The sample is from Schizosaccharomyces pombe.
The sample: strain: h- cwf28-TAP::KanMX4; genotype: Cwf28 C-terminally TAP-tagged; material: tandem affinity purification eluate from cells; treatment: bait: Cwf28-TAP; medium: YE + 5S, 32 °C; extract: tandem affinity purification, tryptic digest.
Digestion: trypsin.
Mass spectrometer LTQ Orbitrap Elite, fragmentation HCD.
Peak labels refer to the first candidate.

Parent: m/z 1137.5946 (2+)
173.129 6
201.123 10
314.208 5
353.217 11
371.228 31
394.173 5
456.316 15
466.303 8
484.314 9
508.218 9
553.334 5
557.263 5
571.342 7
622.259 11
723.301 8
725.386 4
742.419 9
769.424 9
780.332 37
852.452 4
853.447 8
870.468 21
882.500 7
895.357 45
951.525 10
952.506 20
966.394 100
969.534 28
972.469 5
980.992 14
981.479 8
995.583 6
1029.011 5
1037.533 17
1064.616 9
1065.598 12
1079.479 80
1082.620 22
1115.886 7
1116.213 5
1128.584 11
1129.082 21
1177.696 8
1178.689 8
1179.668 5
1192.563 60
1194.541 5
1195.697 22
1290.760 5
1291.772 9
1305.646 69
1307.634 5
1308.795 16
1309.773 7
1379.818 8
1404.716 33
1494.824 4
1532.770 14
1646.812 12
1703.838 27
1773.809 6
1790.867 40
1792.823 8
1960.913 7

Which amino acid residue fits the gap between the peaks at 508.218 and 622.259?
Spacing 114.041 -> asparagine (N), residue mass 114.043.

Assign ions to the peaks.
173.129,a2
201.123,b2
314.208,b3
353.217,b4-18
371.228,b4
394.173,y3
456.316,a5
466.303,b5-18
484.314,b5
508.218,y4
553.334,b6-18
571.342,b6
622.259,y5
723.301,y6
725.386,b8-17
780.332,y7
852.452,b9-18
853.447,b9-17
870.468,b9
895.357,y8
951.525,b10-18
952.506,b10-17
966.394,y9
969.534,b10
972.469,y19-17^2
980.992,y19^2
1029.011,y20-17^2
1037.533,y20^2
1064.616,b11-18
1065.598,b11-17
1079.479,y10
1082.620,b11
1128.584,precursor-18^2
1129.082,precursor-17^2
1177.696,b12-18
1178.689,b12-17
1192.563,y11
1195.697,b12
1291.772,b13-17
1305.646,y12
1308.795,b13
1379.818,b14
1404.716,y13
1532.770,y14
1646.812,y15
1703.838,y16
1790.867,y17

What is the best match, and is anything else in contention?
SLLGLSGNQVLLLADGTNNC[Carbamidomethyl]SK - confident, 99%